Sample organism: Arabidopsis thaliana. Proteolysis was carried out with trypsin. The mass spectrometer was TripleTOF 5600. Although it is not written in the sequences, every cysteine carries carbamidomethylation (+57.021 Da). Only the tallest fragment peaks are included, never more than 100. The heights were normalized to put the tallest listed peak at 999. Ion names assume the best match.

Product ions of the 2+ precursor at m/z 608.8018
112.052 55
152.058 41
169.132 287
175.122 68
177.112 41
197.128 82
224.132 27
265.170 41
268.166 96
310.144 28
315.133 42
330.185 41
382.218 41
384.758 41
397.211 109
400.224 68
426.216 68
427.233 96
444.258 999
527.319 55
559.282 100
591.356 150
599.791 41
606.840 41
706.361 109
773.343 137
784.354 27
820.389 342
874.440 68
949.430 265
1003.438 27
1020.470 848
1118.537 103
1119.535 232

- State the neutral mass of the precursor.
  The calculation (m/z − 1.00728) × 2 returns 1215.589 Da.

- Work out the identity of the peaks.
  y(1)+ 175.122
y(4)+ 444.258
y(5)+ 559.282
y(6)+ 706.361
y(7)+ 820.389
y(8)+ 949.430
y(9)+ 1020.470
y(10)+ 1119.535
b(2)+ 197.128
b(3)+ 268.166
b(4)+ 397.211
b(7)+ 773.343
y(4)-NH3+ 427.233
y(9)-NH3+ 1003.438
a(2)+ 169.132
p-H2O++ 599.791

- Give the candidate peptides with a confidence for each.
  1. PVAENFDPTAR 0.99

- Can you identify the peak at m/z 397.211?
  The peak at m/z 397.211 is the ion b(4)+, which here means the first 4 residues (PVAE), charge 1+.

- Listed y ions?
  y1, y4, y5, y6, y7, y8, y9 and y10.

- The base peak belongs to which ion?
  Peak m/z 444.258 -> y(4)+: the last 4 residues (PTAR), charge 1+.

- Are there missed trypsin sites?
  No site was missed.